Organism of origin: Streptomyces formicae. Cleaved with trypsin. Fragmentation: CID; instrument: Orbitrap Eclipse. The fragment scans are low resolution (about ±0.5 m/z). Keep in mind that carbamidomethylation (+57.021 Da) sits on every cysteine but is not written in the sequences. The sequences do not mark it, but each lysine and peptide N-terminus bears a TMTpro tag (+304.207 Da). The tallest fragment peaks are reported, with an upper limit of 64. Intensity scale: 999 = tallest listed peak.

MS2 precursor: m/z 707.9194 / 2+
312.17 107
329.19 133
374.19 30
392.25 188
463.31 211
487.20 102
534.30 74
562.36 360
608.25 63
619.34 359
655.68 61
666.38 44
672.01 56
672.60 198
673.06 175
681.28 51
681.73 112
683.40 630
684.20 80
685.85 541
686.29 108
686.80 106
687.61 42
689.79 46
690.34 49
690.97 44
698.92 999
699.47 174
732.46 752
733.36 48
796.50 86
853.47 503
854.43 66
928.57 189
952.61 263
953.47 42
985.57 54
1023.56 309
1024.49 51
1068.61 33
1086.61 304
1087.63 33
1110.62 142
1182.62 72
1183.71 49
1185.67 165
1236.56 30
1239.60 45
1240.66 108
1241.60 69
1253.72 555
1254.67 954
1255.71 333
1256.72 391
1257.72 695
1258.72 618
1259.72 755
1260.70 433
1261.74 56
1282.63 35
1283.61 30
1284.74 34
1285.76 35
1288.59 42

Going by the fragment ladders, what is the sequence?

At charge 2+, a precursor m/z of 707.9194 gives a neutral mass of 1413.824 Da.

y series read C-terminus first; origin at water plus a proton (19.018):
y? 329.19: +310.17 = possibly F + Y, or M(+15.99) + Y (order not shown)
y? 487.20: +158.01 = possibly A + S, or G + T (order not shown)
y? 683.40: +196.20 = possibly P + V (order not shown)
y? 796.50: +113.10 = L/I
y? 853.47: +56.97 = G
y? 952.61: +99.14 = V
y? 1023.56: +70.95 = A
The whole peptide (MH+) lies 391.27 above the last y ion, matching S with the terminal +304.21

b ions: N-terminus first, starting mass one proton (1.007):
b1 392.25: +391.24 = S with the terminal +304.21
b2 463.31: +71.06 = A
b3 562.36: +99.05 = V
b4 619.34: +56.98 = G
b5 732.46: +113.12 = L/I
b7 928.57: +196.11 = possibly P + V (order not shown)
b8 985.57: +57.00 = G
b9 1086.61: +101.04 = T
b10 1183.71: +97.10 = P
b11 1240.66: +56.95 = G
Delta mass, final b ion to full peptide (MH+ minus water): 156.16 = R

Partial sequence: SAVGL<196.11>GTPGR. Leu and Ile weigh the same, so both are written L.

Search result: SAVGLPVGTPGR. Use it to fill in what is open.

- PV: calculated 196.121, observed 196.11
Whole peptide: calculated 1413.826 Da, measured 1413.824.

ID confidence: 99%
Fragment ions:
329.19  y_3 +PGR
487.20  y_5 +GT
683.40  y_7 +PV
796.50  y_8 +L
853.47  y_9 +G
952.61  y_10 +V
1023.56  y_11 +A
392.25  b_1 +S
463.31  b_2 +A
562.36  b_3 +V
619.34  b_4 +G
732.46  b_5 +L
928.57  b_7 +PV
985.57  b_8 +G
1086.61  b_9 +T
1183.71  b_10 +P
1240.66  b_11 +G
312.17  y_3-NH3
666.38  y_7-NH3
1068.61  b_9-H2O
534.30  a_3
698.92  precursor-H2O^2
684.20  y_7+i
733.36  b_5+i
854.43  y_9+i
953.47  y_10+i
1024.49  y_11+i
1087.63  b_9+i
1241.60  b_11+i